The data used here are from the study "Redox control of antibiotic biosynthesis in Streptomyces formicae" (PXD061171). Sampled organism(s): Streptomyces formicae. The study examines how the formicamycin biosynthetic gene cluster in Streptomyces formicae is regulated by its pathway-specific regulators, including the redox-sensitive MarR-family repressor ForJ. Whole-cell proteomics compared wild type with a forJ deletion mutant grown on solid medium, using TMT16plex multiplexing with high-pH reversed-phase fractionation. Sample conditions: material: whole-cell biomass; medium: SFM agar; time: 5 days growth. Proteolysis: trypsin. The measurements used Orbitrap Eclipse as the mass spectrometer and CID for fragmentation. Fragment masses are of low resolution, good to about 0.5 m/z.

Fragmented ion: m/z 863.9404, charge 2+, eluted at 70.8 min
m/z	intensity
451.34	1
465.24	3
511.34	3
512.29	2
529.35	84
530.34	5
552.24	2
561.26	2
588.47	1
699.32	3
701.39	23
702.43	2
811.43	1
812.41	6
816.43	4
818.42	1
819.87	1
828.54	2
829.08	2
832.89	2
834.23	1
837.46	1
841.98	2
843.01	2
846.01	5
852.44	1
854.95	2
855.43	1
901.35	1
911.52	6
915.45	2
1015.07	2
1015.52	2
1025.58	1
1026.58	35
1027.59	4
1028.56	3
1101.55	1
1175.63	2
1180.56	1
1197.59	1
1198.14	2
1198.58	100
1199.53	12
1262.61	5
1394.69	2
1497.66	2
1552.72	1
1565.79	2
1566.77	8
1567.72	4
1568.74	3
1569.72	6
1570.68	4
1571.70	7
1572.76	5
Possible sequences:
* [TMTpro]-C[Carbamidomethyl]SFLVDGDPVGTR | confident, 99%
Mods: a TMTpro tag on the N-terminus and carbamidomethylation on C1; Elemental formula: C68[13C]7H120N18[15N]2O24S; Monoisotopic mass: 1725.8681 Da; Bonds covered: 8 of 12; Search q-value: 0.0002; Protein's organism: Streptomyces formicae; Order not shown by the fragments: G7-D8, P9-V10, G11-R13
Ions assigned:
y5: 529.35
y7 +GD: 701.39
y8 +D: 816.43
y9 +V: 915.45
y11 +FL: 1175.63
y12 +S: 1262.61
b1 +[TMTpro]-C[Carbamidomethyl]: 465.24
b3 +SF: 699.32
b4 +L: 812.41
b5 +V: 911.52
b6 +D: 1026.58
b8 +GD: 1198.58
b10 +PV: 1394.69
y5-H2O: 511.34
prec-H2O++: 854.95
y5 M+1: 530.34
y7 M+1: 702.43
b6 M+1: 1027.59
b8 M+1: 1199.53